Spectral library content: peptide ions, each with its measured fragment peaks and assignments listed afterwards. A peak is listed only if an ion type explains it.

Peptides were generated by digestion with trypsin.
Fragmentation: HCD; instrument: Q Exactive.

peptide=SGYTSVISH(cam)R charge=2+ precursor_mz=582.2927
86.097:542 <Imm-L/I>
110.072:171 <Imm-H>
136.075:1000 <Imm-Y>
175.118:398 <y1>
201.123:91 <int. IS>
265.117:89 <int. YT>
308.121:170 <b3>
369.198:109 <y2>
378.208:91 <y6^2+>
409.169:105 <b4>
428.733:223 <y7^2+>
456.229:432 <y3>
478.192:93 <b5-18>
510.265:105 <y8^2+>
569.314:515 <y4>
573.292:229 <prec-18^2+>
577.256:87 <b6-18>
668.380:232 <y5>
755.413:458 <y6>
856.457:359 <y7>
Certainty: very likely